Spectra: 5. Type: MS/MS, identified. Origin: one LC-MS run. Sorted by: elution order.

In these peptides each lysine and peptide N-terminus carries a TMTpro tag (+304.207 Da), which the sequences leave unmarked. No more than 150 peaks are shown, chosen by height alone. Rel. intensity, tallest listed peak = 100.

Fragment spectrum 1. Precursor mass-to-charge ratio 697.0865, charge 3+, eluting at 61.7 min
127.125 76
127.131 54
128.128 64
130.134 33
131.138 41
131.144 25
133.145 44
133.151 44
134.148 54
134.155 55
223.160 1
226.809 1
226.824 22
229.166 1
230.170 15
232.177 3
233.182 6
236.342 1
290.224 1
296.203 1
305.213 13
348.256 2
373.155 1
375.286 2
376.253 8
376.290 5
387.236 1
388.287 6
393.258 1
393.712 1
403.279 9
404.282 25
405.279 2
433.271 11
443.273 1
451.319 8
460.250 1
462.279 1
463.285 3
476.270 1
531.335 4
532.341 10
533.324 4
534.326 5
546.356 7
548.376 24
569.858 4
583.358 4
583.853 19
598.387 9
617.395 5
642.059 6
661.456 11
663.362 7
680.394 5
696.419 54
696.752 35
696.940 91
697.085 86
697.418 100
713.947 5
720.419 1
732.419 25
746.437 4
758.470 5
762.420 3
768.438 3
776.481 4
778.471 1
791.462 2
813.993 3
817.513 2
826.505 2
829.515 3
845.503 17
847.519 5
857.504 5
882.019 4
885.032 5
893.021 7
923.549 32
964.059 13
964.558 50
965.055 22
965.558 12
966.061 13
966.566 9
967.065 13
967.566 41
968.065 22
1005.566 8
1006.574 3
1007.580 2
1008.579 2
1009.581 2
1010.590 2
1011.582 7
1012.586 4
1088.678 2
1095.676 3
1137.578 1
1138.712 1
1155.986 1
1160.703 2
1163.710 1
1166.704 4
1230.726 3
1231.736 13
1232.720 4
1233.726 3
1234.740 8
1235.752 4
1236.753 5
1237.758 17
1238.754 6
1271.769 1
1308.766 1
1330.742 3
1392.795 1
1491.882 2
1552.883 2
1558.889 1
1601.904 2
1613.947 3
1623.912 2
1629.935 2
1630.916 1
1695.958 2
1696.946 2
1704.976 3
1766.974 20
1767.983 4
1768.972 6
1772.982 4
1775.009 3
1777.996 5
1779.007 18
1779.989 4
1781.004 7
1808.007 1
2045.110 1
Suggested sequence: ASAEKAPEVKF (prob. 99%)
Precursor mass error: -1.2 ppm; Share of listed intensity explained: 48%; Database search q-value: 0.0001; Organism: Bdellovibrio bacteriovorus
Annotated peaks: 697.418 = parent^3+ M+1; 697.085 = parent^3+; 127.125 = reporter ion; 128.128 = reporter ion; 134.155 = reporter ion; 134.148 = reporter ion; 127.131 = reporter ion; 133.151 = reporter ion; 133.145 = reporter ion; 131.138 = reporter ion; 130.134 = reporter ion; 923.549 = y5; 131.144 = reporter ion; 583.853 = b6^2+; 305.213 = cleaved tag; 598.387 = y2; 376.253 = b1; 663.362 = b4; 857.504 = y10^2+; 713.947 = y7^2+; 534.326 = b3; 1166.704 = b6; 746.437 = b9^2+; 1095.676 = b5; 463.285 = b2; 813.993 = y9^2+; 826.505 = y4; 348.256 = a1; 1491.882 = b9; 778.471 = y8^2+; 1392.795 = b8; 462.279 = y5^2+; 1138.712 = a6
Apparently also in the isolation window: QLADLPK (2+, m/z 696.94): 451.319 = y1; 546.356 = b2; 548.376 = y2; 617.395 = b3; 661.456 = y3; 732.419 = b4; 776.481 = y4; 845.503 = b5; 847.519 = y5

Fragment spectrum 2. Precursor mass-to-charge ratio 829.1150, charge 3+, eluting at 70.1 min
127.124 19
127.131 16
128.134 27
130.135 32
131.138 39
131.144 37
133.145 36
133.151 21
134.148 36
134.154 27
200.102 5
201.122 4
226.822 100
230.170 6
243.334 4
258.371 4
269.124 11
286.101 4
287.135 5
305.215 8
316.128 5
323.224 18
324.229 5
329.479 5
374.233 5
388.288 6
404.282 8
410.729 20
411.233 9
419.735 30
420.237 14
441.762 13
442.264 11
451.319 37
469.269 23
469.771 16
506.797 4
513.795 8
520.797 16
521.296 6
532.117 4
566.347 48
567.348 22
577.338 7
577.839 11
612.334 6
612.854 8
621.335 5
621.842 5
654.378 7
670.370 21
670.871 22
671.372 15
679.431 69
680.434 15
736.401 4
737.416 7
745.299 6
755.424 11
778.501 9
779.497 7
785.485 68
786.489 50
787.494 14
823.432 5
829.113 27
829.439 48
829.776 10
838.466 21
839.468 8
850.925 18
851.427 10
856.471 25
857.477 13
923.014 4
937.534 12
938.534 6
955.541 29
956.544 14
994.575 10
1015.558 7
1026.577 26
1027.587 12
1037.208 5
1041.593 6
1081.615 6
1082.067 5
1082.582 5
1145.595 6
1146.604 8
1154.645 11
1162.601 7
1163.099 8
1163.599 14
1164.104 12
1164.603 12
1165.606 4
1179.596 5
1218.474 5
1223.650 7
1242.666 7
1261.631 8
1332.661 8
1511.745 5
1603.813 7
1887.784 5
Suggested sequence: VYSTTVAQSYSDTVIDK (prob. 99%)
Precursor mass error: -0.5 ppm; Share of listed intensity explained: 48%; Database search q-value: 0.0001; Organism: Bdellovibrio bacteriovorus
Annotated peaks: 679.431 = y3; 566.347 = y2; 131.138 = reporter ion; 451.319 = y1; 131.144 = reporter ion; 134.148 = reporter ion; 133.145 = reporter ion; 130.135 = reporter ion; 955.541 = b6; 829.113 = parent^3+; 134.154 = reporter ion; 128.134 = reporter ion; 1026.577 = b7; 856.471 = b5; 567.348 = y2 M+1; 838.466 = b5-H2O; 133.151 = reporter ion; 127.124 = reporter ion; 127.131 = reporter ion; 680.434 = y3 M+1; 956.544 = b6 M+1; 857.477 = b5 M+1; 937.534 = b6-H2O; 1027.587 = b7 M+1; 1154.645 = b8; 755.424 = b4; 269.124 = internal AQS-H2O; 994.575 = y6; 778.501 = y4; 305.215 = cleaved tag; 404.282 = b1; 839.468 = b5-H2O M+1; 1223.650 = b9-H2O; 654.378 = b3; 737.416 = b4-H2O; 938.534 = b6-H2O M+1; 1081.615 = y7; 823.432 = parent-NH3^3+; 287.135 = internal AQS

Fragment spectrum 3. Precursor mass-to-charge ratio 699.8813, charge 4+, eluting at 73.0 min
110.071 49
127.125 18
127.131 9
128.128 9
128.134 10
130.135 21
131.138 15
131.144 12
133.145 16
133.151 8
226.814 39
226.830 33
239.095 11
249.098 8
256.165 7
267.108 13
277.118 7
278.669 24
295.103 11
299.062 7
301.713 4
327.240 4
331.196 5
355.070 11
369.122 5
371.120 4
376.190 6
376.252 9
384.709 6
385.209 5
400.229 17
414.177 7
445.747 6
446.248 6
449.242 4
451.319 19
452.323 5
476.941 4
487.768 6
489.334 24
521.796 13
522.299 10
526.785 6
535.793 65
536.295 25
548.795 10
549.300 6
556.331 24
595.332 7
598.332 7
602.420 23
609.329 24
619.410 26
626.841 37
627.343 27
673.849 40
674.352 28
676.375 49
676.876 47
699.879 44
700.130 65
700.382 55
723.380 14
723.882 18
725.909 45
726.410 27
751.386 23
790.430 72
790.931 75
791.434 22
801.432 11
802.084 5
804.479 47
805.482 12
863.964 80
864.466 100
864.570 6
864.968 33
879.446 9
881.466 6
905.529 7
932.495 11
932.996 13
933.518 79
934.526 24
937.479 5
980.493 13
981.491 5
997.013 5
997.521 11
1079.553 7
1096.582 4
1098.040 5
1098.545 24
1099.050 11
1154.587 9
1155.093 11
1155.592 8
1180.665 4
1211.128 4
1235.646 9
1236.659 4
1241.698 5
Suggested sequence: ALLSDEHFEVVGVVTQPDRPAGR (prob. 99%)
Precursor mass error: +2.5 ppm; Share of listed intensity explained: 85%; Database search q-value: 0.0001; Organism: Bdellovibrio bacteriovorus
Annotated peaks: 864.466 = y16^2+ M+1; 863.964 = y16^2+; 933.518 = b6; 790.931 = y15^2+ M+1; 790.430 = y15^2+; 700.130 = parent^4+ M+1; 535.793 = b7^2+; 700.382 = parent^4+ M+2; 110.071 = immonium H; 676.375 = y13^2+; 804.479 = b5; 676.876 = y13^2+ M+1; 725.909 = y14^2+; 699.879 = parent^4+; 673.849 = b9^2+; 626.841 = y12^2+; 864.968 = y16^2+ M+2; 674.352 = b9^2+ M+1; 627.343 = y12^2+ M+1; 726.410 = y14^2+ M+1; 536.295 = b7^2+ M+1; 489.334 = b2; 934.526 = b6 M+1; 556.331 = y5; 278.669 = y5^2+; 609.329 = b8^2+; 751.386 = y7-NH3; 602.420 = b3; 791.434 = y15^2+ M+2; 130.135 = reporter ion; 723.882 = b10^2+ M+1; 127.125 = reporter ion; 400.229 = y4; 133.145 = reporter ion; 131.138 = reporter ion; 723.380 = b10^2+; 267.108 = internal EH; 932.996 = y17^2+ M+1; 980.493 = y9-NH3; 805.482 = b5 M+1; 131.144 = reporter ion; 932.495 = y17^2+; 1155.093 = y21^2+ M+1; 801.432 = b12^2+; 997.521 = y9; 548.795 = y10^2+; 128.134 = reporter ion; 879.446 = y8-NH3; 127.131 = reporter ion; 1154.587 = y21^2+; 376.252 = b1; 128.128 = reporter ion; 1235.646 = y12-NH3; 133.151 = reporter ion; 1155.592 = y21^2+ M+2; 249.098 = internal EH-H2O; 1079.553 = y10-NH3; 598.332 = y11^2+; 277.118 = internal FE; 414.177 = internal EHF; 256.165 = internal VVG; 905.529 = a6; 526.785 = b7-H2O^2+; 549.300 = y10^2+ M+1; 384.709 = y7^2+; 376.190 = internal FEV; 385.209 = internal EVVG; 1098.040 = y20^2+; 981.491 = y9-NH3 M+1; 997.013 = y18^2+; 1236.659 = y12-NH3 M+1; 1096.582 = y10; 1211.128 = y22^2+

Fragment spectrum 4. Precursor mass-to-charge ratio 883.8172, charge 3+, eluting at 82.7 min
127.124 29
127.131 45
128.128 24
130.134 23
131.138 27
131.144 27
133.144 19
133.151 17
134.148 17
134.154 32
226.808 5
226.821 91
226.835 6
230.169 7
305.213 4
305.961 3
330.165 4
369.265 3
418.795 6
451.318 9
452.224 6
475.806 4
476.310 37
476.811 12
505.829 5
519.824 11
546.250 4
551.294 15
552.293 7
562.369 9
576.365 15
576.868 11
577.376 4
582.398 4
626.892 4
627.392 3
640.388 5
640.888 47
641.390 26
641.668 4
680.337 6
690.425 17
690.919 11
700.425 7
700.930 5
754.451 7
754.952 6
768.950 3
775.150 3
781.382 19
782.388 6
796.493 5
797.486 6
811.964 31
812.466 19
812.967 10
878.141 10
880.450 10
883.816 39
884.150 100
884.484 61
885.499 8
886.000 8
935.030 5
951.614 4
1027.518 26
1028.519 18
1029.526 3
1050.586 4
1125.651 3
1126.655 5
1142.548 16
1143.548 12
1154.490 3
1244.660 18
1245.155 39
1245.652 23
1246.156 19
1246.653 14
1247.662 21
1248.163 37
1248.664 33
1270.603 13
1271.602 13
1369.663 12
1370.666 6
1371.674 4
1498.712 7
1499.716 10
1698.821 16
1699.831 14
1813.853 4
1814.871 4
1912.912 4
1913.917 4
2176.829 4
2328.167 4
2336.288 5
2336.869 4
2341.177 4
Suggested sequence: KVDSLEVQDFVTEVYNR (prob. 99%)
Precursor mass error: -0.3 ppm; Share of listed intensity explained: 70%; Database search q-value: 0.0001; Organism: Bdellovibrio bacteriovorus
Annotated peaks: 884.150 = parent^3+ M+1; 884.484 = parent^3+ M+2; 640.888 = b6^2+; 127.131 = reporter ion; 883.816 = parent^3+; 476.310 = b3^2+; 134.154 = reporter ion; 811.964 = b9^2+; 127.124 = reporter ion; 131.144 = reporter ion; 131.138 = reporter ion; 641.390 = b6^2+ M+1; 1027.518 = y8; 128.128 = reporter ion; 130.134 = reporter ion; 781.382 = y6; 812.466 = b9^2+ M+1; 133.144 = reporter ion; 1028.519 = y8 M+1; 133.151 = reporter ion; 690.425 = b7^2+; 134.148 = reporter ion; 1698.821 = y14; 1142.548 = y9; 551.294 = y4; 576.365 = b5^2+; 1699.831 = y14 M+1; 1270.603 = y10; 1271.602 = y10 M+1; 1369.663 = y11; 476.811 = b3^2+ M+1; 1143.548 = y9 M+1; 519.824 = b4^2+; 576.868 = b5^2+ M+1; 1499.716 = y12 M+1; 880.450 = y7; 812.967 = b9^2+ M+2; 878.141 = parent-NH3^3+; 885.499 = b10^2+; 886.000 = b10^2+ M+1; 754.451 = b8^2+; 1498.712 = y12; 552.293 = y4 M+1; 418.795 = b2^2+; 452.224 = y3; 782.388 = y6 M+1; 754.952 = b8^2+ M+1; 680.337 = y5; 1370.666 = y11 M+1; 935.030 = b11^2+; 1913.917 = y16 M+1; 330.165 = internal SLE; 1814.871 = y15 M+1; 1371.674 = y11 M+2; 1813.853 = y15; 951.614 = b3; 305.213 = cleaved tag; 1912.912 = y16; 1029.526 = y8 M+2; 369.265 = b1^2+

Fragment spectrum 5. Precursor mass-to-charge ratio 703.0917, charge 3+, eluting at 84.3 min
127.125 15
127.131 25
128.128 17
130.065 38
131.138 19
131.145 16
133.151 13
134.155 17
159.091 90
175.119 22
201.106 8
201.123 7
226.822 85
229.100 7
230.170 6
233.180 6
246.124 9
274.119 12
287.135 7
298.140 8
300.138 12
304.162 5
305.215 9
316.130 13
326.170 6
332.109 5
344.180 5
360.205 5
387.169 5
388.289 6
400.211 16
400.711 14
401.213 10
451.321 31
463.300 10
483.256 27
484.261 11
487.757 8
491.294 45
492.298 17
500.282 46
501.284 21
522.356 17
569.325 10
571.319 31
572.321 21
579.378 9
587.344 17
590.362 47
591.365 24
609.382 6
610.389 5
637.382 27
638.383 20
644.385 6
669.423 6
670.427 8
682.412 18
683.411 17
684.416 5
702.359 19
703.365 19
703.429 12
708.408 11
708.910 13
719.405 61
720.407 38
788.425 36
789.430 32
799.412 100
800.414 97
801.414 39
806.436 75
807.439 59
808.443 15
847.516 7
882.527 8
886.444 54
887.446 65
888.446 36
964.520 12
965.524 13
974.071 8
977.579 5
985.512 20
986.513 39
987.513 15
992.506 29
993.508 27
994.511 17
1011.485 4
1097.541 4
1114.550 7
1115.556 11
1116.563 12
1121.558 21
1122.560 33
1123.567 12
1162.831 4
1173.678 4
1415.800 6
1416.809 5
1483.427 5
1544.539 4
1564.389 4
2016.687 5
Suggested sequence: ERLDELLIEIQK (prob. 90%)
Precursor mass error: -0.6 ppm; Share of listed intensity explained: 14%; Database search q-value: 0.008; Organism: Bdellovibrio bacteriovorus
Annotated peaks: 590.362 = b2; 451.321 = y1; 127.131 = reporter ion; 591.365 = b2 M+1; 131.138 = reporter ion; 134.155 = reporter ion; 587.344 = b7^2+; 128.128 = reporter ion; 131.145 = reporter ion; 127.125 = reporter ion; 133.151 = reporter ion; 708.910 = b9^2+ M+1; 708.408 = b9^2+; 305.215 = cleaved tag; 579.378 = y2; 1415.800 = b9; 1416.809 = b9 M+1; 1173.678 = b7
Apparently also in the isolation window: WVESWEVSPMAPVER (3+, m/z 702.69): 175.119 = y1; 304.162 = y2; 500.282 = y4; 571.319 = y5; 702.359 = y6; 719.405 = b3; 799.412 = y7; 806.436 = b4; 886.444 = y8; 985.512 = y9; 1114.550 = y10; 1121.558 = b6

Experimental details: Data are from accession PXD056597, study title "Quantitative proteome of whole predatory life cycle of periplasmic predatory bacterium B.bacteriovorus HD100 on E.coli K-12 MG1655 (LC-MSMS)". The sample was sourced from Bdellovibrio bacteriovorus HD100. The digest was prepared with trypsin. Instrument: Orbitrap Fusion Lumos.